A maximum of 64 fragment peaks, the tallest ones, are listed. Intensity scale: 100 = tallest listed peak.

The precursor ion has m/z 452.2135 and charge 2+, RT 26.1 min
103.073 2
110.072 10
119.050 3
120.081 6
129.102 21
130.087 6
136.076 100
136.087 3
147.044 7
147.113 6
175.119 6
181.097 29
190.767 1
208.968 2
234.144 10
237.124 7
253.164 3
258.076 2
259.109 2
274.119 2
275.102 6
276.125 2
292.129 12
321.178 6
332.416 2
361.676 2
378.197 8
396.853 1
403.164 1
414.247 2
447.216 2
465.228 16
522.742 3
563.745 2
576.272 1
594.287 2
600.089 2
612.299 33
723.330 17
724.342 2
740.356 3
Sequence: YQFSGSSK, very strong, 99%
Formula: C40H58N10O14
Theoretical neutral mass: 902.4134 Da
Mass error: -1.0 ppm
Explained intensity: 73%
Bond coverage: 7 of 7
Source protein: von Willebrand factor A domain-containing protein 5A (VWA5A, O00534)
Residues: 153-160
Neutral mass: 902.412 Da
Residues whose order the peaks leave open: none
Ions assigned:
- imm F, 120.081
- y1-H2O, 129.102
- y1-NH3, 130.087
- imm Y, 136.076
- y1, 147.113
- y2, 234.144
- b2-H2O, 274.119
- b2-NH3, 275.102
- b2, 292.129
- y3, 321.178
- y7-H2O 2+, 361.676
- y4, 378.197
- y5-H2O, 447.216
- y5, 465.228
- y6-H2O, 594.287
- y6, 612.299
- y7-NH3, 723.330
- y7, 740.356

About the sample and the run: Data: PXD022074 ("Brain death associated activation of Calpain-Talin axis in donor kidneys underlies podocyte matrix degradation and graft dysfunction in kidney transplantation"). The sample was prepared from Homo sapiens. Sample details: run type: fraction series; material: kidney cortex biopsy, pooled; fraction: gel slice 09. Peptides were produced with trypsin as the protease. Data acquired on Q Exactive HF.